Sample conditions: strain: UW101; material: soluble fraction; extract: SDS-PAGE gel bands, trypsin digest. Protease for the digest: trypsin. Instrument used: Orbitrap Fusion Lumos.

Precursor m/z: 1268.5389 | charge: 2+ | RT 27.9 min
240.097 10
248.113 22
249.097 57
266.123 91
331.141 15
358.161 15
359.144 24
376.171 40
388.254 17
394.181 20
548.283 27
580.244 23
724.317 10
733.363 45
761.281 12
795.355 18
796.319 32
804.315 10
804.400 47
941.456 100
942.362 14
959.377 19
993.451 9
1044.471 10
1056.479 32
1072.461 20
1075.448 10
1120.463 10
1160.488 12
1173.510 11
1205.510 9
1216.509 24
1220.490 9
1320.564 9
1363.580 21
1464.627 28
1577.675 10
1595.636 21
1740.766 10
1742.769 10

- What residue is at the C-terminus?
  Lysine (K).

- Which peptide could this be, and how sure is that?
  HQQGETDYLTFC[Carbamidomethyl]N[Deamidated]HAGQC[Carbamidomethyl]GIAK (confidence 0.99)

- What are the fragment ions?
  248.113 b2-H2O+, 249.097 b2-NH3+, 266.123 b2+, 331.141 C[Carbamidomethyl]GI internal, 376.171 b3-H2O+, 388.254 y4+, 394.181 b3+, 548.283 y5+, 580.244 b5+, 733.363 y7+, 796.319 b7+, 804.400 y8+, 941.456 y9+, 942.362 b8-NH3+, 959.377 b8+, 1044.471 a9+, 1056.479 y10+, 1072.461 b9+, 1173.510 b10+, 1216.509 y11+, 1320.564 b11+, 1363.580 y12+, 1464.627 y13+, 1595.636 b13+, 1740.766 y15+

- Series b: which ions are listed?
  b2, b3, b5, b7, b8, b9, b10, b11 and b13.